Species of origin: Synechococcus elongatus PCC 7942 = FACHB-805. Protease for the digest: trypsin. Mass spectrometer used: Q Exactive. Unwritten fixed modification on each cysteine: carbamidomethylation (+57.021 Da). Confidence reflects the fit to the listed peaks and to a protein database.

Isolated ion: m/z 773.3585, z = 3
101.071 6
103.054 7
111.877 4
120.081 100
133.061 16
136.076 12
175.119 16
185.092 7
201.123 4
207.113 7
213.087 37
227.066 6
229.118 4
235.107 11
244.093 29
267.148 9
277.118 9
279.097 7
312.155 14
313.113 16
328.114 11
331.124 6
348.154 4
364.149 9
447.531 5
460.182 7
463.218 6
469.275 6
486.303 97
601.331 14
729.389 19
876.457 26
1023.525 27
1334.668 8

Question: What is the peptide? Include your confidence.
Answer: DQSFEVYDPDVFFQDPLTR
Reliability: 0.99
Other contenders: -

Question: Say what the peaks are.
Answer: 120.081 imm(F) | 486.303 y4 | 213.087 int. DP | 244.093 b2 | 1023.525 y8 | 876.457 y7 | 729.389 y6 | 313.113 b3-H2O | 175.119 y1 | 601.331 y5 | 312.155 int. PDV | 136.076 imm(Y) | 235.107 int. SF | 328.114 int. DPD | 364.149 int. SFE | 277.118 int. FE | 1334.668 y11 | 460.182 b4-H2O | 207.113 int. SF-CO | 185.092 int. DP-CO | 279.097 int. YD | 469.275 y4-NH3 | 331.124 b3 | 101.071 imm(Q) | 463.218 int. SFEV | 227.066 b2-NH3 | 201.123 int. EV-CO | 229.118 int. EV

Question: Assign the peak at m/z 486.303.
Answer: Identity of m/z 486.303: y4 - the last 4 residues (PLTR), charge 1+.

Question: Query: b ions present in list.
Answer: b2 and b3.

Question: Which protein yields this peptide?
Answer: SnoaL-like domain-containing protein (Synpcc7942_1258, Q31NT1), residues 22 to 40.